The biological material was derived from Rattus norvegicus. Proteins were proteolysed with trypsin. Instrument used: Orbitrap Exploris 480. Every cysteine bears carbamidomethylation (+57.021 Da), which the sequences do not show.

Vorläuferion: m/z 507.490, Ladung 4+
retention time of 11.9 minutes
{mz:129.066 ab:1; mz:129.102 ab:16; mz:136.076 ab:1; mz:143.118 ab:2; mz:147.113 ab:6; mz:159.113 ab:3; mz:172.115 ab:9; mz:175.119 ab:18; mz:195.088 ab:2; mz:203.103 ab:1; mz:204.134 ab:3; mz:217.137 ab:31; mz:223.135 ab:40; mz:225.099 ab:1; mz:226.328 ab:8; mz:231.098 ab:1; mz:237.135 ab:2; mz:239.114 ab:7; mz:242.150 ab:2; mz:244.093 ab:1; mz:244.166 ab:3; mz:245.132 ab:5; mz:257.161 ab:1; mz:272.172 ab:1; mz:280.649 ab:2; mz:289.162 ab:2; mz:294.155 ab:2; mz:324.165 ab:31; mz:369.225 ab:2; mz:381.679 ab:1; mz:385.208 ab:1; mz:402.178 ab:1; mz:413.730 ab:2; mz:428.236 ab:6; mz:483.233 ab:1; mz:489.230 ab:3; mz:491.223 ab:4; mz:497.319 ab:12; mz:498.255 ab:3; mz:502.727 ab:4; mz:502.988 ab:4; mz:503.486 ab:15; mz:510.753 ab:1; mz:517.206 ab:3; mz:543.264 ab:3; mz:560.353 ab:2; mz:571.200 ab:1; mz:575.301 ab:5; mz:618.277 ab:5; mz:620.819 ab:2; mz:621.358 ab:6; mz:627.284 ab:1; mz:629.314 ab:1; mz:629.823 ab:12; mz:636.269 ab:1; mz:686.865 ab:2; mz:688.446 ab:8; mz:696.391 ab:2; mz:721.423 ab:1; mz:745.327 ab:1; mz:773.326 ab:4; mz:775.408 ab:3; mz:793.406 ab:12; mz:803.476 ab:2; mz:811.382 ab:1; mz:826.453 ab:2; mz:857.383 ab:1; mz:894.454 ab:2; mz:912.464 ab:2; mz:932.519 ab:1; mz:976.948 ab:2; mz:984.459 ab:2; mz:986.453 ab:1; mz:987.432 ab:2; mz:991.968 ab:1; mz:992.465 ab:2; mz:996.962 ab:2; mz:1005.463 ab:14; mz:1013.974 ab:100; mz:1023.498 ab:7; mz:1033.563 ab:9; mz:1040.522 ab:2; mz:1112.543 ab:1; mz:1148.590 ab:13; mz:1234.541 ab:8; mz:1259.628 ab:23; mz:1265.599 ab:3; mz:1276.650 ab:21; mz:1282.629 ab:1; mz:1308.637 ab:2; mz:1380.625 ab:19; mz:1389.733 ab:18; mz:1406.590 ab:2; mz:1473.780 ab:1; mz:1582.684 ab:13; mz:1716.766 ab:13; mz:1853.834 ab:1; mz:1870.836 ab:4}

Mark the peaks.
175.12 y1 +R
223.14 y3^2 +NR
280.65 y4^2 +D
324.17 y5^2 +S
381.68 y6^2 +D
502.73 y8^2 +QN
1234.54 y10 +TE
1406.59 y12 +GD
1716.77 y15 +PGR
621.36 b6
793.41 b8 +GD
894.45 b9 +T
1023.50 b10 +E
1265.60 b12 +QN
1380.63 b13 +D
1582.68 b15 +SD
618.28 b17^3 +NR
428.24 y3-17
543.26 y4-17
629.31 y5-18
745.33 y6-17
987.43 y8-17
976.95 y17-17^2
294.16 b3-17
502.99 precursor-18^4
1013.97 precursor^2
483.23 int PGRGD

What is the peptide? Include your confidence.
GPRPGRGDTEQNDSDNRR
Assignment confidence: 0.99
Not ruled out: none